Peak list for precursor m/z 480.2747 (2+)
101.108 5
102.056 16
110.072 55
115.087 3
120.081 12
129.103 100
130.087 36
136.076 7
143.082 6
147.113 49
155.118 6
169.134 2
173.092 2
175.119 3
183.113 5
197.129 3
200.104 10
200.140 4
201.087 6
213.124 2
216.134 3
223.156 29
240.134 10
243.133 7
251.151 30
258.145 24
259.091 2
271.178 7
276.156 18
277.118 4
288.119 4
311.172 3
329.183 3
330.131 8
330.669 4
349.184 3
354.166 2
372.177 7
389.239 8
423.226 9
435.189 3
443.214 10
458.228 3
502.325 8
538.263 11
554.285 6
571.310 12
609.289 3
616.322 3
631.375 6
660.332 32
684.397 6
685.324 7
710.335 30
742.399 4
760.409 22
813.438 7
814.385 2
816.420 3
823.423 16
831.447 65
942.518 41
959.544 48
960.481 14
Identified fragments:
147.113,y1+
276.156,y2+
389.239,y3+
502.325,y4+
760.409,y6+
831.447,y7+
200.140,b2+
329.183,b3+
458.228,b4+
571.310,b5+
684.397,b6+
813.438,b7+
129.103,y1-H2O+
130.087,y1-NH3+
258.145,y2-H2O+
742.399,y6-H2O+
183.113,b2-NH3+
311.172,b3-H2O+
554.285,b5-NH3+
101.108,a1+
959.544,prec+
330.131,internal-AEE
354.166,internal-EEL-H2O
372.177,internal-EEL
443.214,internal-AEEL
102.056,immonium E
Likeliest peptide: KAEELLEK
ID confidence: high
Elemental formula: C42H74N10O15
Calculated monoisotopic mass: 958.5335 Da
Precursor error: +1.4 ppm
Share of listed intensity explained: 55%
Source protein: Large ribosomal subunit protein uL5 (Tb09.160.5580, Q38EI9)
Protein positions: 82-89
Organism: Trypanosoma brucei
Neutral mass: 958.535 Da

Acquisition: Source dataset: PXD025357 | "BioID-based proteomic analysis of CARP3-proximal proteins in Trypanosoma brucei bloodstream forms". The sample under study is from Trypanosoma brucei. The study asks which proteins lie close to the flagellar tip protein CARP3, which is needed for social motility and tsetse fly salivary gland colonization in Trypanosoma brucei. Experimental condition: material: cells; time: bloodstream form. Digest: trypsin. Acquisition instrument: Q Exactive. Note that fragments of known charge are reported as if singly charged.